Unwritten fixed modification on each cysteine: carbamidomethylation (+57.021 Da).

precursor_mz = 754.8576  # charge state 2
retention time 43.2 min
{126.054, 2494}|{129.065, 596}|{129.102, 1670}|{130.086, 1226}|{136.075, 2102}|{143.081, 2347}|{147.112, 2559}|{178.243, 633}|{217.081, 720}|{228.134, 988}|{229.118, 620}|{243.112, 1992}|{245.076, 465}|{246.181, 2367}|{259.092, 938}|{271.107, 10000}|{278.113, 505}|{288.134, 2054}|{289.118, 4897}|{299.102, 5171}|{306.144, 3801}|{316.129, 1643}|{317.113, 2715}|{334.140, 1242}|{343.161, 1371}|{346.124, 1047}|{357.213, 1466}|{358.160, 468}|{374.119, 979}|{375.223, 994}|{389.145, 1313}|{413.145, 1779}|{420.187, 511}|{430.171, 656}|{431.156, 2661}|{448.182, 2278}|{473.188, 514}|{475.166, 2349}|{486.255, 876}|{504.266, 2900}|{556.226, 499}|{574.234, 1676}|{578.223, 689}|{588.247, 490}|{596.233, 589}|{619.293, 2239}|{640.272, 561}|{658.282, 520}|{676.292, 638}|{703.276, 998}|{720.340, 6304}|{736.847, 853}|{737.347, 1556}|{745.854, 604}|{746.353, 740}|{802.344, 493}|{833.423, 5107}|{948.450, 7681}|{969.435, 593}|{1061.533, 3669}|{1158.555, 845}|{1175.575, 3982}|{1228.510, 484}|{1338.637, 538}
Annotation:
ion	m/z
y8	948.450
y6	720.340
y7	833.423
y10	1175.575
a2	306.144
y9	1061.533
y4	504.266
b2-NH3	317.113
b3-NH3	431.156
y1	147.112
y2	246.181
internal-TDEE	475.166
a1	143.081
b3	448.182
y5	619.293
immonium Y	136.075
y1-H2O	129.102
b2-H2O	316.129
y3-H2O	357.213
internal-NLD	343.161
b2	334.140
y1-NH3	130.086
internal-TDE	346.124
y3	375.223
internal-NL	228.134
internal-DEE	374.119
internal-EE	259.092
y4-H2O	486.255
y10-NH3	1158.555
precursor-H2O²⁺+i	746.353
internal-TD	217.081
b3-H2O	430.171
b5	676.292
internal-LD	229.118
precursor-H2O²⁺	745.854
y11	1338.637
b5-H2O	658.282
internal-DEEV	473.188
a3	420.187
internal-YN	278.113
internal-EEV	358.160
internal-DE	245.076
Putative IDs:
#1 [Acetyl]-QYNLDITDEEVK, 0.65

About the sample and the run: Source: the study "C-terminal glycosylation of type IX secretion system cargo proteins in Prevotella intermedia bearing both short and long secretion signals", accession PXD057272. The sample material stems from Prevotella intermedia ATCC 25611 = DSM 20706. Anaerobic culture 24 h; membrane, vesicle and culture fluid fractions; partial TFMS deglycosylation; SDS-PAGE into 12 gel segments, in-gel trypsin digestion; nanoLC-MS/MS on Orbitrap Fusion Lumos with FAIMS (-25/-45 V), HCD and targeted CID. Experimental condition: strain: ATCC 25611; medium: brain-heart infusion and tryptic soy broth with hemin, vitamin K and cysteine; time: 24 h growth. The peptides come from proteins digested with trypsin. Spectrometer: Orbitrap Fusion Lumos.